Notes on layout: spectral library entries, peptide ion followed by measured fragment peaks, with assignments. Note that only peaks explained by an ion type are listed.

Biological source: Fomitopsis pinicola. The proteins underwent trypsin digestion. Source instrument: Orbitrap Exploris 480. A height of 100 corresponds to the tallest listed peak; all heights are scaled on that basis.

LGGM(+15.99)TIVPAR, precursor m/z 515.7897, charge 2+
	171.112: I = 42 <b2>
	175.119: I = 89 <y1>
	228.134: I = 39 <b3>
	343.211: I = 100 <y3>
	442.277: I = 80 <y4>
	555.360: I = 55 <y5>
	656.412: I = 74 <y6>
	853.492: I = 59 <y9-CH4SO>
	917.483: I = 43 <y9>
ID confidence: secure

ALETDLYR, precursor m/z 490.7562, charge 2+
	136.076: I = 33 <imm. Y>
	157.133: I = 100 <a2>
	175.119: I = 29 <y1>
	185.129: I = 30 <b2>
	338.185: I = 11 <y2>
	451.268: I = 21 <y3>
	566.293: I = 12 <y4>
	667.341: I = 32 <y5>
	778.373: I = 32 <y6-H2O>
	779.367: I = 11 <y6-NH3>
	796.384: I = 57 <y6>
ID confidence: secure